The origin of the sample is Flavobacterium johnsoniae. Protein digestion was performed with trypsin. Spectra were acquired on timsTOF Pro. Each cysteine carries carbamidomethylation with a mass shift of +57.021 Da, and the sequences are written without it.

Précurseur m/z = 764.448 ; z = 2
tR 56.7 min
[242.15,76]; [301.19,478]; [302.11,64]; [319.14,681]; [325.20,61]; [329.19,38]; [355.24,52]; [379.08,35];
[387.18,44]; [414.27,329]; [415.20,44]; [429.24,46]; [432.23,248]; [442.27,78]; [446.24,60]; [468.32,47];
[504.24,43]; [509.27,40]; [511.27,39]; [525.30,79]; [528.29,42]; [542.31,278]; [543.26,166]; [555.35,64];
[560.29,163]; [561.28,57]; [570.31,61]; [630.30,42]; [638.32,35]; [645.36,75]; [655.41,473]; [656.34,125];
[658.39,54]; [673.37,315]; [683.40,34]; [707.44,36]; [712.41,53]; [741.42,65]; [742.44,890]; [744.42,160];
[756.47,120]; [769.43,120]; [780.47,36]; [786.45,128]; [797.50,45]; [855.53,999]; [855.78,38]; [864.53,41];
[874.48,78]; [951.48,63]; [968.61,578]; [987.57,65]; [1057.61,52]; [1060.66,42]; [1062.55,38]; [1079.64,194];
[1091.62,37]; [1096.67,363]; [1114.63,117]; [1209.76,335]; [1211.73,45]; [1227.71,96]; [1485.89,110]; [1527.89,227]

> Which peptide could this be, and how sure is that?
NGFIQLLSLQLPGK
Confidence: almost certain

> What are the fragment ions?
242.15: internal IQ, 301.19: y3, 302.11: b3-17, 319.14: b3, 355.24: internal IQL, 414.27: y4, 415.20: b4-17, 432.23: b4, 442.27: internal QLLS, 446.24: internal GFIQ, 468.32: internal IQLL, 525.30: y5-17, 543.26: b5-17, 560.29: b5, 655.41: y6, 656.34: b6-17, 673.37: b6, 707.44: y13^2, 742.44: y7, 769.43: b7-17, 786.45: b7, 855.53: y8, 968.61: y9, 1079.64: y10-17, 1096.67: y10, 1114.63: b10, 1209.76: y11, 1227.71: b11, 1527.89: p

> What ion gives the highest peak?
At m/z 855.53: y8, corresponding to the last 8 residues (LSLQLPGK), charge 1+.

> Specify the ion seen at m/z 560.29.
Ion: b5. m/z: 560.29. Corresponds to the first 5 residues (NGFIQ), charge 1+.